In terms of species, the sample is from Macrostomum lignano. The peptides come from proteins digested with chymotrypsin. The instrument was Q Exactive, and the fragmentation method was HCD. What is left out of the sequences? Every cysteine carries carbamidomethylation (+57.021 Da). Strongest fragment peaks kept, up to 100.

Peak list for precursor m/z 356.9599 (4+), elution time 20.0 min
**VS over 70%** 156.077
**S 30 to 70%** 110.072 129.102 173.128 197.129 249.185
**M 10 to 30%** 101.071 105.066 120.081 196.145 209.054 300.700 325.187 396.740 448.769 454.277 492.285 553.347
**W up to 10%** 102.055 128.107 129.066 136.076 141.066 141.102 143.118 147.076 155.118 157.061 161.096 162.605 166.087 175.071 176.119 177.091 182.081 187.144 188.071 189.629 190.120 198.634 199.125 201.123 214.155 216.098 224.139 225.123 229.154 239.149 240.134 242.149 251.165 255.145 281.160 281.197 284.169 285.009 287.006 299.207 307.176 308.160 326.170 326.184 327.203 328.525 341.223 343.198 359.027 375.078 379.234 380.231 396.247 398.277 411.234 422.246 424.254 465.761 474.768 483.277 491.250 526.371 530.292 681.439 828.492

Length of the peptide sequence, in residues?
Its length is 13 residues.

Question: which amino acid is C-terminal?
H = histidine.

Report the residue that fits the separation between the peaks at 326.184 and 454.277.
With a residue mass of 128.095, lysine (K) matches the gap of 128.093.

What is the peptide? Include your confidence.
QLTVSSQKVKAVH
Certainty: 99%

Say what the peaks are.
101.071 (a1) | 110.072 (imm H) | 147.076 (int. SS-CO) | 156.077 (y1) | 157.061 (int. SS-H2O) | 173.128 (int. TV-CO) | 175.071 (int. SS) | 201.123 (int. TV) | 214.155 (a2) | 216.098 (int. SQ) | 224.139 (b2-H2O) | 225.123 (b2-NH3) | 242.149 (b2) | 255.145 (y2) | 299.207 (int. VKA) | 325.187 (b3-H2O) | 326.170 (b3-NH3) | 326.184 (y3) | 328.525 (y9^3) | 341.223 (y6^2) | 343.198 (b3) | 396.740 (y7-NH3^2) | 398.277 (int. VKAV) | 424.254 (b4-H2O) | 448.769 (y8^2) | 454.277 (y4) | 483.277 (y9-H2O^2) | 492.285 (y9^2) | 553.347 (y5) | 681.439 (y6)

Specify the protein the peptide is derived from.
VWFD domain-containing protein (A0A1I8H5S9), residues 2331 to 2343 (other genes whose proteins hold it: 3).

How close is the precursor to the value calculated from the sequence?
The computed m/z is 356.9610; the error is therefore -3.0 ppm.

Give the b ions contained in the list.
b2 and b3.

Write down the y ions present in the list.
y1, y2, y3, y4, y5, y6, y8 and y9.